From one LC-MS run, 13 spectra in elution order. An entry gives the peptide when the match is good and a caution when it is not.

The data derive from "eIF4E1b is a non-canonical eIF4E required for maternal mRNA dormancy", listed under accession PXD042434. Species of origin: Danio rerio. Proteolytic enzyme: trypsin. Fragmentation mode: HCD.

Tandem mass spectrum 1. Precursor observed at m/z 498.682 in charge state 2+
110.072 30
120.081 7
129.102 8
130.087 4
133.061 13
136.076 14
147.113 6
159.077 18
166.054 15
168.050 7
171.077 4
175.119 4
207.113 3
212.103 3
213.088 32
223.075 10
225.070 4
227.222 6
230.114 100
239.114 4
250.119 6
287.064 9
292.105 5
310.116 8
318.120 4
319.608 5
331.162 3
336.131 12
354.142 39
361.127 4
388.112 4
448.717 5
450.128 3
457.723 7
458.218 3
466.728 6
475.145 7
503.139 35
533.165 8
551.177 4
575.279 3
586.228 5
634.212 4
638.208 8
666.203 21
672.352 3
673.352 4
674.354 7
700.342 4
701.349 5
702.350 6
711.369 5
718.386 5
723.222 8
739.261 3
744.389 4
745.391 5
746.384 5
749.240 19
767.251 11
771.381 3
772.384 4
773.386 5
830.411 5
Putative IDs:
#1 DTHC[+45.9877]YTPN, 80%
Ion assignments:
- 230.114: y2
- 354.142: b3
- 503.139: b4
- 213.088: y2-NH3
- 110.072: imm(H)
- 666.203: b5
- 749.240: b6-H2O
- 136.076: imm(Y)
- 133.061: y1
- 336.131: b3-H2O
- 767.251: b6
- 287.064: internal-HC[+45.9877]
- 638.208: a5
- 475.145: a4
- 388.112: internal-THC[+45.9877]
- 239.114: internal-TH
- 551.177: internal-THC[+45.9877]Y
- 739.261: a6
- 212.103: y2-H2O
- 450.128: internal-HC[+45.9877]Y
- 331.162: y3

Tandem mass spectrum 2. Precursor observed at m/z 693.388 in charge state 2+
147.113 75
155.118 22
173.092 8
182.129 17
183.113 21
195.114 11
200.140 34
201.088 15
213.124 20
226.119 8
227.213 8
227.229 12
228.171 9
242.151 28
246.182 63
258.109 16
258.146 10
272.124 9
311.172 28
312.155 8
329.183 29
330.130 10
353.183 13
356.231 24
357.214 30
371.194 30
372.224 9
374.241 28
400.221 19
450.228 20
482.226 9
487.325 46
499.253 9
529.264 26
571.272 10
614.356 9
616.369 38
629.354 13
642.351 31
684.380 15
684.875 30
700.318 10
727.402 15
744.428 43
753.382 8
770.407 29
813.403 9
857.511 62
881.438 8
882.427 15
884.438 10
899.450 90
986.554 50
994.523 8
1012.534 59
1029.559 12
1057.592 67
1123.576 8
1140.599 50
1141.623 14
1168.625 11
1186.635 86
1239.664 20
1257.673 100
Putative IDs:
#1 KAEAQ[Deamidated]LQELQVK, 99%
Chemical formula: C60H104N16O21; Calculated mass: 1384.7562 Da; Explained intensity: 88%; Protein: Myosin-9 isoform X1 (myh9b, A0AC58J082)
Ion assignments:
- 1257.673: y11
- 899.450: b8
- 1186.635: y10
- 147.113: y1
- 1057.592: y9
- 246.182: y2
- 857.511: y7
- 1012.534: b9
- 986.554: y8
- 1140.599: b10
- 487.325: y4
- 744.428: y6
- 616.369: y5
- 200.140: b2
- 642.351: b6
- 357.214: y3-NH3
- 371.194: internal-Q[Deamidated]LQ
- 684.875: prec-NH3(2+)
- 770.407: b7
- 329.183: b3
- 311.172: b3-H2O
- 374.241: y3
- 242.151: internal-LQ
- 529.264: b5
- 356.231: y3-H2O
- 183.113: b2-NH3
- 1239.664: b11
- 450.228: b8(2+)
- 400.221: b4
- 182.129: b2-H2O
- 258.109: internal-QE
- 684.380: prec-H2O(2+)
- 882.427: b8-NH3
- 727.402: y6-NH3
- 201.088: internal-AE
- 1168.625: y10-H2O
- 330.130: internal-EAQ[Deamidated]
- 228.171: y2-H2O
- 372.224: a4
- 499.253: internal-QELQ
- 614.356: a6
- 272.124: internal-AEA
- 881.438: b8-H2O
- 312.155: b3-NH3
- 173.092: internal-AE-CO
- 994.523: b9-H2O
- 1123.576: b10-NH3
- 753.382: b7-NH3

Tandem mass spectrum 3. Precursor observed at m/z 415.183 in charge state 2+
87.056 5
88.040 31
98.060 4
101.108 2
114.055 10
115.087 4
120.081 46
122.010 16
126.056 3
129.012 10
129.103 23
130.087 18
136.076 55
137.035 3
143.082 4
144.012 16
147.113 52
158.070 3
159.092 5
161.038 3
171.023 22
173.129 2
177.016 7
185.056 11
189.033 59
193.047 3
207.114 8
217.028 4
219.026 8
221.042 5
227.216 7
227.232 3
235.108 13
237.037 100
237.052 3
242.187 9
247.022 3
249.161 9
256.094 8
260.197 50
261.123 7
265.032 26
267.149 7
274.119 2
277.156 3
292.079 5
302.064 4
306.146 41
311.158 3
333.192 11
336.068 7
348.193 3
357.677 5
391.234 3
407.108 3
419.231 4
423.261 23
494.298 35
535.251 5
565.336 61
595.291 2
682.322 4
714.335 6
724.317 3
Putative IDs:
#1 N[+0.9840]C[+45.9877]AAYLK, 90%
Ion assignments:
- 237.037: a2
- 565.336: y5
- 136.076: imm(Y)
- 147.113: y1
- 260.197: y2
- 306.146: internal-AAY
- 494.298: y4
- 88.040: a1
- 265.032: b2
- 423.261: y3
- 129.103: y1-H2O
- 130.087: y1-NH3
- 235.108: internal-AY
- 249.161: internal-YL-CO
- 242.187: y2-H2O
- 207.114: internal-AY-CO
- 336.068: b3
- 714.335: y6
- 292.079: internal-C[+45.9877]AA
- 221.042: internal-C[+45.9877]A
- 143.082: internal-AA
- 419.231: internal-AAYL
- 115.087: internal-AA-CO
- 277.156: internal-YL
- 193.047: internal-C[+45.9877]A-CO
- 407.108: b4
- 247.022: b2-H2O
- 348.193: internal-AYL
- 101.108: imm(K)

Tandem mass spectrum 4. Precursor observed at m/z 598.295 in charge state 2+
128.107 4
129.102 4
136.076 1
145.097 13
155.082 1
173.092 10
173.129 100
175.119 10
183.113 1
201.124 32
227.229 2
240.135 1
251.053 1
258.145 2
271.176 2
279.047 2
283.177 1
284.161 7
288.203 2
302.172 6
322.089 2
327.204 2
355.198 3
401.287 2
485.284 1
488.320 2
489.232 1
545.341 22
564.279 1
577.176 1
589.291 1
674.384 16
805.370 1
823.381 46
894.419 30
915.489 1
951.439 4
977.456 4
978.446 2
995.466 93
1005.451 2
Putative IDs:
#1 TVTAC[+45.9877]EGSILR, 90%
Ion assignments:
- 173.129: a2
- 995.466: y9
- 823.381: y7
- 201.124: b2
- 894.419: y8
- 545.341: y5
- 674.384: y6
- 145.097: internal-TA-CO
- 173.092: internal-TA
- 175.119: y1
- 284.161: b3-H2O
- 302.172: b3
- 977.456: y9-H2O
- 355.198: b4-H2O
- 488.320: y4
- 279.047: internal-C[+45.9877]E
- 288.203: y2
- 271.176: y2-NH3
- 322.089: internal-TAC[+45.9877]
- 401.287: y3
- 978.446: y9-NH3
- 258.145: internal-GSI
- 489.232: y9-H2O(2+)
- 589.291: prec-H2O(2+)
- 805.370: y7-H2O
- 183.113: b2-H2O
- 155.082: internal-TA-H2O
- 251.053: internal-C[+45.9877]E-CO
- 240.135: internal-GSI-H2O

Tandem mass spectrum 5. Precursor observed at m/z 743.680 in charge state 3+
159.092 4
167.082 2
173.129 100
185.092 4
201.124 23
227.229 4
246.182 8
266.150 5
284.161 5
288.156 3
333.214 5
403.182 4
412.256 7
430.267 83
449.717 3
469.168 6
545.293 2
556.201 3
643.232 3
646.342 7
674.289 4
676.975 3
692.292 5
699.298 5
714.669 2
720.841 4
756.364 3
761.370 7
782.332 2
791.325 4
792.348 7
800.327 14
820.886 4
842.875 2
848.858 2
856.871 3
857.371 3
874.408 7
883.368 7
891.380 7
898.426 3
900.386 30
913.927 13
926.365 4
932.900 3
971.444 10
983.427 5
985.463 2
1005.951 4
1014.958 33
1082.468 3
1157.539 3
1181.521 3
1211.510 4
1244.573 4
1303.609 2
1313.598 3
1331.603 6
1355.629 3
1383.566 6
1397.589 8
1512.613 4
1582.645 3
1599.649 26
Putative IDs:
#1 SLSDWERPWSSHDTDPSVK, 99%
Chemical formula: C97H141N27O34; Calculated mass: 2228.0134 Da; Explained intensity: 76%
Ion assignments:
- 173.129: a2
- 430.267: y4
- 1014.958: y17(2+)
- 900.386: b15(2+)
- 201.124: b2
- 913.927: y15(2+)
- 246.182: y2
- 891.380: b15-H2O(2+)
- 792.348: b13(2+)
- 761.370: y7
- 646.342: y6
- 874.408: b7
- 412.256: y4-H2O
- 1331.603: b11
- 469.168: internal-HDTD
- 983.427: b17-H2O(2+)
- 266.150: internal-PSV-H2O
- 284.161: internal-PSV
- 333.214: y3
- 820.886: y14(2+)
- 1005.951: y17-H2O(2+)
- 185.092: internal-PS
- 159.092: imm(W)
- 403.182: b4
- 1244.573: b10
- 676.975: y17(3+)
- 756.364: y13(2+)
- 898.426: y8
- 288.156: b3
- 1313.598: b11-H2O
- 1157.539: b9
- 1355.629: y12
- 449.717: y8(2+)
- 985.463: y9
- 167.082: internal-PS-H2O
- 1303.609: a11
- 545.293: y5
- 842.875: b14(2+)
- 714.669: y18(3+)

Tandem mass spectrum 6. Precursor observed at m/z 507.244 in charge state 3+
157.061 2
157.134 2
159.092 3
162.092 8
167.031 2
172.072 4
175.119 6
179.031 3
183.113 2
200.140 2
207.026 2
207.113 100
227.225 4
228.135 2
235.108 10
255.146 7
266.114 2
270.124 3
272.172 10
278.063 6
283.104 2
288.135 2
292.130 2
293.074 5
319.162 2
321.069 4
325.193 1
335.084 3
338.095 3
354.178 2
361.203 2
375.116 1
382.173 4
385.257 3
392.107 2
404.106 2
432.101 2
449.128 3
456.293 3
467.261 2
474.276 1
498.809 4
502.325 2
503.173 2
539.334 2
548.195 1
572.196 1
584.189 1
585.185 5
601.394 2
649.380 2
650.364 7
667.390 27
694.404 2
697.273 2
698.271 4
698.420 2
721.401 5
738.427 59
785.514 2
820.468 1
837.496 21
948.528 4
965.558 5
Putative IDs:
#1 SFGGGC[+45.9877]QVAQT[-18.0106]ALPR, 40%
Ion assignments:
- 207.113: a2
- 738.427: y7
- 667.390: y6
- 837.496: y8
- 272.172: y2
- 235.108: b2
- 650.364: y6-NH3
- 255.146: y2-NH3
- 175.119: y1
- 278.063: internal-C[+45.9877]Q
- 721.401: y7-NH3
- 965.558: y9
- 172.072: internal-GGG
- 948.528: y9-NH3
- 321.069: internal-GGGC[+45.9877]
- 456.293: y4
- 335.084: internal-GC[+45.9877]Q
- 385.257: y3
- 179.031: internal-GC[+45.9877]-CO
- 292.130: b3
- 200.140: internal-QV-CO
- 354.178: internal-AQT[-18.0106]A
- 392.107: internal-GGC[+45.9877]Q
- 207.026: internal-GC[+45.9877]
- 361.203: y7-NH3(2+)
- 649.380: y6-H2O
- 539.334: y5
- 228.135: internal-QV
- 474.276: y9-H2O(2+)
- 325.193: y6-H2O(2+)
- 820.468: y8-NH3

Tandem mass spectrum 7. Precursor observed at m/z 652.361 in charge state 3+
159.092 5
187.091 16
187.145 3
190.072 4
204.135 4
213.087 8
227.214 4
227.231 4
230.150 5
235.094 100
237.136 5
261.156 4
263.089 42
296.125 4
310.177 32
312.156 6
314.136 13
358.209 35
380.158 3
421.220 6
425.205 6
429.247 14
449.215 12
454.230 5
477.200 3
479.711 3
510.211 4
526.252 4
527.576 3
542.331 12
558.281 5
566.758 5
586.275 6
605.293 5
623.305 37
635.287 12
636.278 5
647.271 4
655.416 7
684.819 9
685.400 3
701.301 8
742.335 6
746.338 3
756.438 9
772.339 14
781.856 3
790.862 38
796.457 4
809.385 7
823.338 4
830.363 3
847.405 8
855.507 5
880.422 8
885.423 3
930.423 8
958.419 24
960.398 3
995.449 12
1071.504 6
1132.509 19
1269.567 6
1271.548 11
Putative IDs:
#1 ITKPGALDFN[Deamidated]NQLLAPGGK, 35%
#2 ITKPGALDFNN[Deamidated]QLLAPGGK, 35%
#3 ITKPGALDFNNQ[Deamidated]LLAPGGK, 20%
Localization is not certain.
Protein: Eukaryotic translation initiation factor 4 gamma 1-like isoform X1 (eif4g1b, A0AC58HE06)
Ion assignments for the leading candidate:
- 358.209: y4
- 429.247: y5
- 542.331: y6
- 655.416: y7
- 261.156: y3
- 796.457: b8
- 204.135: y2
- 187.145: a2

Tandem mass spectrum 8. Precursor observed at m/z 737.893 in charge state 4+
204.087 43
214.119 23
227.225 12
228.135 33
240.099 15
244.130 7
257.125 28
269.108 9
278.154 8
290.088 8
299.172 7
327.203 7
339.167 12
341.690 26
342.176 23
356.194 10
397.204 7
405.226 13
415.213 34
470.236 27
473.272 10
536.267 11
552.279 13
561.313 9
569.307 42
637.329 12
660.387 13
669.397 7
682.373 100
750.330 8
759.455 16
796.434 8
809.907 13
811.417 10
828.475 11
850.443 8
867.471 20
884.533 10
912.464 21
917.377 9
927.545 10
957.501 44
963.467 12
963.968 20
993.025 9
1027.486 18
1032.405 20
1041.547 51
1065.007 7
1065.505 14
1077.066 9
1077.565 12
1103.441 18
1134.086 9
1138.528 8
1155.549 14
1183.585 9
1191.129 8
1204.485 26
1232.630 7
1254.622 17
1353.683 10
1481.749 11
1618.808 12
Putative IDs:
#1 NVQQVINAPAPVVHQVVQN[Deamidated]TEPAVHMK, 98%
Chemical formula: C129H210N38O39S; Calculated mass: 2947.5338 Da; Explained intensity: 69%; Protein: Polyadenylate-binding protein 1-like isoform X1 (pabpc1l, A0AC58G6B4)
Ion assignments:
- 682.373: y6
- 1041.547: y19(2+)
- 957.501: y17(2+)
- 569.307: b5
- 415.213: y3
- 228.135: internal-VQ
- 257.125: internal-QQ
- 470.236: b4
- 341.690: y6(2+)
- 342.176: b3
- 214.119: b2
- 912.464: y8
- 867.471: b8
- 1027.486: y9
- 1254.622: y11
- 1155.549: y10
- 552.279: b5-NH3
- 809.907: y14(2+)
- 660.387: internal-PVVHQV
- 405.226: internal-PAVH
- 1077.565: y20(2+) isotope
- 1618.808: y14
- 1481.749: y13
- 536.267: internal-PAVHM
- 811.417: y7
- 356.194: internal-VQQ
- 1353.683: y12
- 1134.086: b21(2+)
- 993.025: y18(2+)
- 561.313: internal-PVVHQ
- 269.108: internal-HM
- 1077.066: y20(2+)
- 278.154: y2
- 850.443: b8-NH3
- 1138.528: y10-NH3
- 796.434: b7
- 299.172: internal-INA
- 327.203: internal-VIN
- 397.204: y7-H2O(2+)

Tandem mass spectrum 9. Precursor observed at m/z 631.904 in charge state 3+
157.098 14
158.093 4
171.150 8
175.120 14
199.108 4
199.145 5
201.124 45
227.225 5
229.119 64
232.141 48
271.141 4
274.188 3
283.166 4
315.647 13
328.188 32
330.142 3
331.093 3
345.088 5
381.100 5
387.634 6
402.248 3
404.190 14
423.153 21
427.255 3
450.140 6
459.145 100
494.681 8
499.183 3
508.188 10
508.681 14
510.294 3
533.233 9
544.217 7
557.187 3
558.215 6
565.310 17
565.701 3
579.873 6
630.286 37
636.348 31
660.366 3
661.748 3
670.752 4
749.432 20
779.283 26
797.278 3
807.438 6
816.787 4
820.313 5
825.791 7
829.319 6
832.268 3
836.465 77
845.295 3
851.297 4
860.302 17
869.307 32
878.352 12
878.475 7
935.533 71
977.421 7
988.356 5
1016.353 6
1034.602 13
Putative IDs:
#1 GVSGSC[Methylthio]NIDVVC[Methylthio]PEGDGR with a calcium ion in place of two protons (+37.947 Da) (unlocalised), 40%
Ion assignments:
- 232.141: y2
- 630.286: y6
- 869.307: y16(2+)
- 779.283: y7
- 860.302: y16-H2O(2+)
- 404.190: y4
- 175.120: y1
- 157.098: b2
- 315.647: y6(2+)
- 878.352: y8
- 533.233: y5
- 825.791: y15(2+)
- 977.421: y9
- 579.873: y16(3+)
- 1016.353: b10
- 988.356: a10
- 816.787: y15-H2O(2+)
- 670.752: y12-NH3(2+)
- 158.093: y1-NH3
- 557.187: y10-NH3(2+)
- 797.278: y14(2+)
- 330.142: y3-NH3
- 565.701: y10(2+)

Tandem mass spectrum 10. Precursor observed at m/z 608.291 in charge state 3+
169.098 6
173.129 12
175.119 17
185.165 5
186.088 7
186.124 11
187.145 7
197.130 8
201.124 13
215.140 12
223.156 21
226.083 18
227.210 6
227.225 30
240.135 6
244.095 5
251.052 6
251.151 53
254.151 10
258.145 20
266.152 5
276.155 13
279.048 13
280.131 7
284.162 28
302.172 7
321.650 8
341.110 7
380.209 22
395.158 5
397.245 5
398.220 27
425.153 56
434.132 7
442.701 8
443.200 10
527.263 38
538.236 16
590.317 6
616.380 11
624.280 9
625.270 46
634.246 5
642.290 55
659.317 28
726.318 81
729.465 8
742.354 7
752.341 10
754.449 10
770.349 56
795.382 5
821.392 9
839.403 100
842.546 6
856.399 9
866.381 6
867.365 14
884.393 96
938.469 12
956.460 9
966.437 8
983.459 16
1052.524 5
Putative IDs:
#1 HLFEDQNVLTSIC[+45.9877]EK picked at isotope +1, 90%
Protein: Exportin-2 (cse1l, Q7SZC2)
Ion assignments:
- 839.403: y7
- 884.393: b7
- 726.318: y6
- 770.349: b6
- 425.153: y3
- 642.290: b5
- 251.151: b2
- 625.270: y5
- 527.263: b4
- 284.162: internal-LTS-H2O
- 398.220: b3
- 380.209: b3-H2O
- 223.156: a2
- 258.145: y2-H2O
- 538.236: y4
- 983.459: b8
- 867.365: b7-NH3
- 201.124: internal-SI
- 276.155: y2
- 279.048: internal-C[+45.9877]E
- 938.469: y8
- 173.129: internal-SI-CO
- 215.140: internal-LT
- 752.341: b6-H2O
- 443.200: b7(2+) isotope
- 856.399: a7
- 624.280: b5-H2O
- 821.392: y7-H2O
- 966.437: b8-NH3
- 442.701: b7(2+)
- 197.130: internal-LT-H2O
- 321.650: b5(2+)
- 187.145: internal-LT-CO
- 742.354: a6
- 302.172: internal-LTS
- 251.052: internal-C[+45.9877]E-CO
- 866.381: b7-H2O
- 1052.524: y9
- 244.095: internal-DQ

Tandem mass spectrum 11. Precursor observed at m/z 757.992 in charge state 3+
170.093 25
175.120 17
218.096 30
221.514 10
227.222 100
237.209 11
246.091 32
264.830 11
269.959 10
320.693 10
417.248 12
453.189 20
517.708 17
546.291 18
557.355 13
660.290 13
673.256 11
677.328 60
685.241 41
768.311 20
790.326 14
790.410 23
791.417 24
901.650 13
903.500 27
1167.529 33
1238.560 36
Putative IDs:
#1 NMAHNAEHEAC[+45.9877]DLLMEIER, 90%
Protein: 26S proteasome non-ATPase regulatory subunit 2 (psmd2, Q6PHK7)
Ion assignments:
- 677.328: y5
- 685.241: b12(2+)
- 1238.560: y10
- 1167.529: y9
- 246.091: b2
- 218.096: a2
- 903.500: y7
- 791.417: y6 isotope
- 790.410: y6
- 453.189: b8(2+)
- 768.311: b7
- 546.291: y4
- 175.120: y1
- 517.708: b9(2+)
- 417.248: y3

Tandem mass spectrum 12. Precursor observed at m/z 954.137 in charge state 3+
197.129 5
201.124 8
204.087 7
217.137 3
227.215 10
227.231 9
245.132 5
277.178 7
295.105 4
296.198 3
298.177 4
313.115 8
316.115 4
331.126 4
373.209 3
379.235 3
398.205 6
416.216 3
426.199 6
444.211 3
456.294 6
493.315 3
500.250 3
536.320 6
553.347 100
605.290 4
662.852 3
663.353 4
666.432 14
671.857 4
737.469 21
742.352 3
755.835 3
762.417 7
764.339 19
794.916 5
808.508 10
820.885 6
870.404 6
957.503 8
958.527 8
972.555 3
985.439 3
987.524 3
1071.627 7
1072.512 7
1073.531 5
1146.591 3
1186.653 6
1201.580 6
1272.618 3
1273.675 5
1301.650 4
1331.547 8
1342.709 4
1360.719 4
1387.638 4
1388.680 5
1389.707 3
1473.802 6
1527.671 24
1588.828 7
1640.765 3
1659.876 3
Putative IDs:
#1 VTLEYRPVIDSSLDAEDC[+45.9877]AAIPPAIR, 90%
Protein: Succinate dehydrogenase [ubiquinone] flavoprotein subunit, mitochondrial (sdha, Q7ZVF3)
Ion assignments:
- 553.347: y5
- 737.469: y7
- 666.432: y6
- 808.508: y8
- 201.124: b2
- 957.503: y9
- 958.527: b8
- 762.417: b6
- 1071.627: b9
- 277.178: y5(2+)
- 1588.828: b14
- 536.320: b9(2+)
- 1201.580: y11
- 456.294: y4
- 1473.802: b13
- 1186.653: b10
- 197.129: internal-PV
- 1273.675: b11
- 794.916: b14(2+)
- 1387.638: y13
- 1360.719: b12
- 316.115: internal-DAE
- 1342.709: b12-H2O
- 671.857: b12-H2O(2+)
- 1272.618: y12
- 1659.876: b15
- 742.352: y14-NH3(2+)
- 296.198: b3-H2O
- 379.235: internal-AIPP

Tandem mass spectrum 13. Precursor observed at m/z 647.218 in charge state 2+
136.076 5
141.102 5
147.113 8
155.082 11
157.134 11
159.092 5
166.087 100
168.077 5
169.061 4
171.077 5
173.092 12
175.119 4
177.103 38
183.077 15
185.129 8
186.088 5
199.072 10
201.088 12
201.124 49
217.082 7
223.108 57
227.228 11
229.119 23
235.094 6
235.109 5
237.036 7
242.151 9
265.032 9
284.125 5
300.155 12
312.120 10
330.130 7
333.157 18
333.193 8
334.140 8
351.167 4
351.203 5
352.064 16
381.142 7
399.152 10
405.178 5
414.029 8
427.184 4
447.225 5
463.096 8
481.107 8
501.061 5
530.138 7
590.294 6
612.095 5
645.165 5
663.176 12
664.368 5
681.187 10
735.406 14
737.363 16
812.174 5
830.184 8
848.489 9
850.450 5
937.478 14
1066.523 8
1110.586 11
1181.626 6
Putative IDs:
#1 EAESC[+45.9877]DC[+45.9877]LQGF, 90%
Ion assignments:
- 166.087: y1
- 223.108: y2
- 333.157: y3-H2O
- 352.064: internal-SC[+45.9877]D
- 183.077: b2-H2O
- 201.088: b2
- 173.092: a2
- 663.176: b6-H2O
- 681.187: b6
- 399.152: b4-H2O
- 312.120: b3-H2O
- 414.029: internal-C[+45.9877]DC[+45.9877]
- 334.140: y3-NH3
- 830.184: b7
- 481.107: internal-ESC[+45.9877]D
- 330.130: b3
- 447.225: y4-NH3
- 812.174: b7-H2O
- 501.061: internal-SC[+45.9877]DC[+45.9877]
- 351.167: y3